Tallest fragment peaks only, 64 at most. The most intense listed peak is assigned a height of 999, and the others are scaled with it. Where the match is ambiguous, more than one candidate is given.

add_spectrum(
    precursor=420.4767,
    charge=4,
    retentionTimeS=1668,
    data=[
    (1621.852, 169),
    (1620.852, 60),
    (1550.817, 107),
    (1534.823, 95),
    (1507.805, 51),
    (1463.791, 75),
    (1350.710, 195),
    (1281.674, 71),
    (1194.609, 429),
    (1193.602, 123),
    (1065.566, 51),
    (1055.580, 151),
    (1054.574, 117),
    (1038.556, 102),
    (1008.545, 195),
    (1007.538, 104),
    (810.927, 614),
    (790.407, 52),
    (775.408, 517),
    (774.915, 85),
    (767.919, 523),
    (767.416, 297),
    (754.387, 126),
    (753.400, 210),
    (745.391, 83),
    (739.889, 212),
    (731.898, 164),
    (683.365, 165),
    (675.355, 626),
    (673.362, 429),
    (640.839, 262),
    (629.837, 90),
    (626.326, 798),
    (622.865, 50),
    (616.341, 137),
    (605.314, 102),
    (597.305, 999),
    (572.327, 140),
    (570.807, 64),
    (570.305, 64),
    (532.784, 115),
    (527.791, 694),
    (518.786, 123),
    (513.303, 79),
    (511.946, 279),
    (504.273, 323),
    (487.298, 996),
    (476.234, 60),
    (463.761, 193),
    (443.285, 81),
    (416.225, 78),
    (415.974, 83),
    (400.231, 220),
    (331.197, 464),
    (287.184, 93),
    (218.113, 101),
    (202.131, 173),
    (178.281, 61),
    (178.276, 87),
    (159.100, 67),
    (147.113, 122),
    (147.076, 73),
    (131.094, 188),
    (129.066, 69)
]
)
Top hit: EAIREGRPQEPTPAK
Estimated confidence: very high, 99%
Monoisotopic mass: 1677.8798 Da
Cleavages seen: 11 of 14
Protein match: Serine/arginine repetitive matrix protein 2 (Srrm2, Q8BTI8)
Species: Mus musculus
Stretches of unproven order: R7-P8, E10-P11, T12-P13
Matched peaks: 131.094 -> z1 | 147.076 -> c1 | 147.113 -> y1 | 202.131 -> z2 | 218.113 -> c2 | 331.197 -> c3 | 400.231 -> z4 | 463.761 -> c8++ | 487.298 -> c4 | 504.273 -> z9++ | 511.946 -> z14+++ | 513.303 -> y5 | 527.791 -> c9++ | 532.784 -> z10++ | 597.305 -> z11++ | 616.341 -> c5 | 626.326 -> z6 | 640.839 -> c11++ | 673.362 -> c6 | 675.355 -> z12++ | 731.898 -> z13++ | 739.889 -> c13++ | 754.387 -> z7 | 767.416 -> z14++ | 767.919 -> z14++ isotope | 775.408 -> c14++ | 1007.538 -> z9 | 1008.545 -> z9+H | 1054.574 -> c9 | 1055.580 -> c9 isotope | 1065.566 -> z10+H | 1193.602 -> z11 | 1194.609 -> z11+H | 1350.710 -> z12+H | 1463.791 -> z13+H | 1534.823 -> z14+H

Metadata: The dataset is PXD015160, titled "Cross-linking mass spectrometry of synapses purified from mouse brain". The sample originates from Mus musculus. Conditions of this sample: material: hippocampal synaptosomes; treatment: DSSO cross-linking. The protease here was trypsin. Instrument: LTQ Orbitrap; fragmentation: ETD.